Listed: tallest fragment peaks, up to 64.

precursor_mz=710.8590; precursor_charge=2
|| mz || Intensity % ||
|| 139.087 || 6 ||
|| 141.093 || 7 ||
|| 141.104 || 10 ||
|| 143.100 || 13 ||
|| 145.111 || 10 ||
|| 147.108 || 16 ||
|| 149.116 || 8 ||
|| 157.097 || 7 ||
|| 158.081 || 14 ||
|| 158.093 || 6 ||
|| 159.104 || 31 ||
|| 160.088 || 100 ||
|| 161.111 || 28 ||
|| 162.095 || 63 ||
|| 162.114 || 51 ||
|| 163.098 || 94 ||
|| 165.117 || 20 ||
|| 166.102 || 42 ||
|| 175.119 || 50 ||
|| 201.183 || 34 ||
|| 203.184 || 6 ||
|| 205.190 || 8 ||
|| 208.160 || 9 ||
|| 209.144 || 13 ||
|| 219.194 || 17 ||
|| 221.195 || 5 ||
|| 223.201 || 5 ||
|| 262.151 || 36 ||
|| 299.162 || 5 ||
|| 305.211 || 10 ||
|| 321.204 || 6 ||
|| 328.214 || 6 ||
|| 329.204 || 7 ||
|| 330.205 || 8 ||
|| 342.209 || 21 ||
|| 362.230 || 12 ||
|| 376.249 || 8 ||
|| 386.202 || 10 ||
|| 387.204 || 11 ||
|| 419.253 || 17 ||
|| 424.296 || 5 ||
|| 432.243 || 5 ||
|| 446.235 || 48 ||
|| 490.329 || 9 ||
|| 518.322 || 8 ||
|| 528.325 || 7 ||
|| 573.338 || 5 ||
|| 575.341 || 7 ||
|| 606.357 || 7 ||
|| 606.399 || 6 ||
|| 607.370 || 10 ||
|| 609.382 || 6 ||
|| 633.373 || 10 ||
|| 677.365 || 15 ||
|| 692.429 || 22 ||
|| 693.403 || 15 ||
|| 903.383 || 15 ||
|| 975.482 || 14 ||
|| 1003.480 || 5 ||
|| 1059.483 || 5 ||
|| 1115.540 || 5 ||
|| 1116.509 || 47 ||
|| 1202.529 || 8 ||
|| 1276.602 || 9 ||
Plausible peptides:
1) (itraq8)-GGVGGGGGGDVGDR, probability 90%
Modified residues: an iTRAQ 8-plex tag on the N-terminus
Formula: C49[13C]7H93N20[15N]O22
Monoisotopic mass: 1419.7009 Da
Bonds covered: 6 of 13
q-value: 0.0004
Precursor neutral mass: 1419.703 Da
Order taken from the database: G5-D10, V11-D13
Assigned peaks:
* 175.119 = y1
* 446.235 = y4
* 903.383 = y11
* 1059.483 = y13
* 362.230 = b1
* 419.253 = b2
* 518.322 = b3
* 575.341 = b4
* 975.482 = b10
* 158.093 = y1-NH3
* 490.329 = a3
* 305.211 = intact tag

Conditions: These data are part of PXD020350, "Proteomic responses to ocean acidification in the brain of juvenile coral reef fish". The sample under study is from Acanthochromis polyacanthus. Conditions of this sample: material: whole brain; time: juvenile, 5 weeks old; extract: protein, tryptic peptides, SCX fractionated; mixed channels: control and elevated CO2 (short-term, long-term, inter-generational) for sensitive and tolerant parental phenotypes. Proteins were proteolysed with trypsin. What were the spectra measured on? Q Exactive HF.